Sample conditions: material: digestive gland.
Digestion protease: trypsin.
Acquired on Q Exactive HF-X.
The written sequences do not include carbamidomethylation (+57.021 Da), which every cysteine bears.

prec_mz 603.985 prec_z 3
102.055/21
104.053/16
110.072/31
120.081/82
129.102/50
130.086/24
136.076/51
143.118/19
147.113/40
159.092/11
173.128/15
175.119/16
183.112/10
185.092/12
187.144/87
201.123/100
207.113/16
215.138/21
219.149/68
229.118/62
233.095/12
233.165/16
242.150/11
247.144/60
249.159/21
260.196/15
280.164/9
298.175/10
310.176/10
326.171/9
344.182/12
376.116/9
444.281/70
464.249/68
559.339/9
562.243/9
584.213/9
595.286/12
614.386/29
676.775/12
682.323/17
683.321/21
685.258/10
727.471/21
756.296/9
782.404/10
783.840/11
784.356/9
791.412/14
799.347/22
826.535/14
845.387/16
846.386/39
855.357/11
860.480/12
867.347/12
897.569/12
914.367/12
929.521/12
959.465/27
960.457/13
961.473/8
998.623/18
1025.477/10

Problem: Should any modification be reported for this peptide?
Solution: No, none to report.

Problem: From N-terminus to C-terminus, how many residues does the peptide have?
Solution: Peptide length = 17 residues.

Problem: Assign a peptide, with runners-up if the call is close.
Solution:
- VEMEDAHTAVIGLPSLK (confidence 99%)

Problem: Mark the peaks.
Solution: 201.123 -> a2 | 444.281 -> y4 | 229.118 -> b2 | 129.102 -> y1-18 | 147.113 -> y1 | 110.072 -> H immonium | 614.386 -> y6 | 130.086 -> y1-17 | 102.055 -> E immonium | 727.471 -> y7 | 998.623 -> y10 | 104.053 -> M immonium | 260.196 -> y2 | 826.535 -> y8 | 791.412 -> y15(2+) | 897.569 -> y9 | 298.175 -> int. LPS | 559.339 -> y11-18(2+) | 376.116 -> int. MED | 280.164 -> int. LPS-18
Apparently also in the isolation window: VFIYSMPGYK [z=2] - 247.144 -> b2 | 310.176 -> y2 | 464.249 -> y4 | 595.286 -> y5 | 682.323 -> y6 | 845.387 -> y7